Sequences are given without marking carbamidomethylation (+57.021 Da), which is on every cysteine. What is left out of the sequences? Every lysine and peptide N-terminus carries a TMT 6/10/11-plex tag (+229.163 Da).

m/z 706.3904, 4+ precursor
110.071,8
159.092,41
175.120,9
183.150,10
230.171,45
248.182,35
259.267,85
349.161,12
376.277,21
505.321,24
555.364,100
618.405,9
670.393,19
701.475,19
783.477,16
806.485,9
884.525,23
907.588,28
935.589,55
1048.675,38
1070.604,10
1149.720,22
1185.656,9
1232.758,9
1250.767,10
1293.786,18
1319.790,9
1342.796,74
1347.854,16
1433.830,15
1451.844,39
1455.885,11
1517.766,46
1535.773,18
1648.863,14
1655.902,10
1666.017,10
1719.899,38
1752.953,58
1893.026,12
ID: KNPHLTTSNWDWTIDPIGLR
Est. probability: 99%
PTMs: only the fixed ones
Chemical formula: C123[13C]8H202N32[15N]2O35
Intensity explained: 56%
Backbone bonds with an ion: 12 of 19
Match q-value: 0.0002
Taxon: Bacillus subtilis
Measured neutral mass: 2821.532 Da
Order not shown by the fragments: K1-N2, P3-H4, S8-N9, W10-D11, P16-L19
What each peak is:
m/z 175.120: y1
m/z 555.364: y5
m/z 670.393: y6
m/z 783.477: y7
m/z 884.525: y8
m/z 1070.604: y9
m/z 701.475: b2
m/z 935.589: b4
m/z 1048.675: b5
m/z 1149.720: b6
m/z 1250.767: b7
m/z 1451.844: b9
m/z 1752.953: b11
m/z 1232.758: b7-H2O
m/z 1319.790: b8-H2O
m/z 1433.830: b9-H2O
m/z 907.588: a4
m/z 349.161: int. NPH
m/z 110.071: imm(H)
m/z 159.092: imm(W)
m/z 230.171: intact tag

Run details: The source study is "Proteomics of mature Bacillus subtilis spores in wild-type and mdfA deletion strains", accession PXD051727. Organism(s): Bacillus subtilis PY79. Sample conditions: strain: PY79; material: mature spores; extract: high pH reversed-phase peptide fraction; fraction: 7. Digestion of the proteins employed trypsin. Data acquired on Orbitrap Fusion.